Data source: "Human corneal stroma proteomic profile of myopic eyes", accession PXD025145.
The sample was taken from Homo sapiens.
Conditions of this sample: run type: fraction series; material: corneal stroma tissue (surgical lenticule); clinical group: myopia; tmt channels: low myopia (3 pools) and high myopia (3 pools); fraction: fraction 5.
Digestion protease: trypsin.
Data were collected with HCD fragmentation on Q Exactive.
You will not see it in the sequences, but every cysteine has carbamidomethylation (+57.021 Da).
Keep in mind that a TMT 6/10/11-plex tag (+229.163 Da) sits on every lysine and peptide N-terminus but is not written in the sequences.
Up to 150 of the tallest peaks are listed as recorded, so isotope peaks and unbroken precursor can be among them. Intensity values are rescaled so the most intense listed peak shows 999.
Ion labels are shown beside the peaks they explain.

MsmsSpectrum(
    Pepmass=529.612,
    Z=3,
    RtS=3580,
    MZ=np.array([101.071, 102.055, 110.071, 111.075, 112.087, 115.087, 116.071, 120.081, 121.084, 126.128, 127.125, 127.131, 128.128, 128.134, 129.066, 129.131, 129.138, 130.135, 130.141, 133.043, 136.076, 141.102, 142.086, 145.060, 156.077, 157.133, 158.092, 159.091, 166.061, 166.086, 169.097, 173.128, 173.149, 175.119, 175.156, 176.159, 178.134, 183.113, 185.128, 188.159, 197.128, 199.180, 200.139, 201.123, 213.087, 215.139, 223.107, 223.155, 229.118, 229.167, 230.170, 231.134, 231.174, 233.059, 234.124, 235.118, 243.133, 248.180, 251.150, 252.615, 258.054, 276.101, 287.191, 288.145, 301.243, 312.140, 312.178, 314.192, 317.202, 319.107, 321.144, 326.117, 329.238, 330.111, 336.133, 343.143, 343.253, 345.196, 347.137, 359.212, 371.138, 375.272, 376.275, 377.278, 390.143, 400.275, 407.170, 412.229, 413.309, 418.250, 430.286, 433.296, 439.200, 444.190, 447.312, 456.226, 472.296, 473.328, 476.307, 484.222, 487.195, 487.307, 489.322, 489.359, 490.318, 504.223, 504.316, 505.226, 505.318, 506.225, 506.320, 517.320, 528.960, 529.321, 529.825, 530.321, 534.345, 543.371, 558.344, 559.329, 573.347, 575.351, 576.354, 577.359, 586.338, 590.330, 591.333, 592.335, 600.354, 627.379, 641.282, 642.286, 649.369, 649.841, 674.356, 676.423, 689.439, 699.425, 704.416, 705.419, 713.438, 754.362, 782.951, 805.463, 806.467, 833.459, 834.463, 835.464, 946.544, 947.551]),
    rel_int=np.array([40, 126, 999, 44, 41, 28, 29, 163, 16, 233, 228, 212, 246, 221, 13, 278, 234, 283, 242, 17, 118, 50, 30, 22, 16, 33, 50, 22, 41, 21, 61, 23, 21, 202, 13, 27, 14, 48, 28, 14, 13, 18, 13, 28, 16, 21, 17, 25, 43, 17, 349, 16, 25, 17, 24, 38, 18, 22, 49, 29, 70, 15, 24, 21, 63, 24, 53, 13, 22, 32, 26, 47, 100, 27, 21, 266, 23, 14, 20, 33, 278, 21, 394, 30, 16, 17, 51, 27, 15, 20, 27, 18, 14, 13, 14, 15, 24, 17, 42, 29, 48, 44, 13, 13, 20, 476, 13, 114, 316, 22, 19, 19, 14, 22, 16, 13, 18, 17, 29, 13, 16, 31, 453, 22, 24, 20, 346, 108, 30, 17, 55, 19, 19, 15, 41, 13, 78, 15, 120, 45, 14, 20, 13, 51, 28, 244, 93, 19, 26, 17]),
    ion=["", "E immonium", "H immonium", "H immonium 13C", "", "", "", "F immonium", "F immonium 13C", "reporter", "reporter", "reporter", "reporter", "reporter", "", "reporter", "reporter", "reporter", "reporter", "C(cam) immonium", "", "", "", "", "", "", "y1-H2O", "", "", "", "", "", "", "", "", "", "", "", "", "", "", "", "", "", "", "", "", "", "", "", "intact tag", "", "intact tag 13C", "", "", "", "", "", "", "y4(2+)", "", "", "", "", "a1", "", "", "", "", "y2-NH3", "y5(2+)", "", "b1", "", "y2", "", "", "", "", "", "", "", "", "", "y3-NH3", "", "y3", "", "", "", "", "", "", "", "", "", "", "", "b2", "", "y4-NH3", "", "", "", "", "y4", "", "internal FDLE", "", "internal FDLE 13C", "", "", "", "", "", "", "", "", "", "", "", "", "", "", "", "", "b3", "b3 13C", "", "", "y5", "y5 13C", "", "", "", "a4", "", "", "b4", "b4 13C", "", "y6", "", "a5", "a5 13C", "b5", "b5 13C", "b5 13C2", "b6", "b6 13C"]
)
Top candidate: VFDLELHPACR(cit)
Estimated probability: 35%
Neutral mass: 1585.814 Da